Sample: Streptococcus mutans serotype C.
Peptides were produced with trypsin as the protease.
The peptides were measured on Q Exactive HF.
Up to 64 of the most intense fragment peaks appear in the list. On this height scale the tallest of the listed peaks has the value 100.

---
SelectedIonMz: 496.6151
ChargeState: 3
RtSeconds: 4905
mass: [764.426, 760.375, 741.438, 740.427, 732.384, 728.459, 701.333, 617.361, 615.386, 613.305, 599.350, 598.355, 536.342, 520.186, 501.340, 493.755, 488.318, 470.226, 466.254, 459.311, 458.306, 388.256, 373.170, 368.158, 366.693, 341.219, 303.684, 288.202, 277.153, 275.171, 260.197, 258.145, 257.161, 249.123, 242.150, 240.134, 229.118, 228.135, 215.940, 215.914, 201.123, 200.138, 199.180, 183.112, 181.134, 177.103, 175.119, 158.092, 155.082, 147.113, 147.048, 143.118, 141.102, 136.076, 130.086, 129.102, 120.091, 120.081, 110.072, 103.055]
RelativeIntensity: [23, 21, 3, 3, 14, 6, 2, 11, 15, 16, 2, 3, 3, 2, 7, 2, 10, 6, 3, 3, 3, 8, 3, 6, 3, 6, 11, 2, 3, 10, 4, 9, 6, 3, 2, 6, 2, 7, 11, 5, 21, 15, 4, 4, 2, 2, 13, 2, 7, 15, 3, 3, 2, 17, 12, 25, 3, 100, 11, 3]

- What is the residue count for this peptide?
  The peptide has 12 residues.

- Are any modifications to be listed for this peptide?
  No, there is none to report.

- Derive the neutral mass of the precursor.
  1486.823 Da, from (m/z − 1.00728) × 3.

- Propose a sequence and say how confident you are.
  #1 NIRDNFLNLLQK - confident

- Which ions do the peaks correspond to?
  [(120.08, "F immonium"), (129.10, "y1-H2O"), (130.09, "y1-NH3"), (147.11, "y1"), (200.14, "a2"), (228.14, "b2"), (242.15, "int LQ"), (257.16, "y2-H2O"), (258.15, "y2-NH3"), (275.17, "y2"), (341.22, "int LNL"), (388.26, "y3"), (501.34, "y4"), (598.36, "y5-NH3"), (613.31, "b5"), (615.39, "y5"), (728.46, "y6"), (732.38, "a6"), (760.38, "b6")]

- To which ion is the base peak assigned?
  m/z 120.081 corresponds to F immonium, i.e. the immonium ion of phenylalanine.

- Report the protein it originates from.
  DNA replication and repair protein RecF (recF, Q8DRR3), residues 233 to 244.

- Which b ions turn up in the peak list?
  b2, b5 and b6.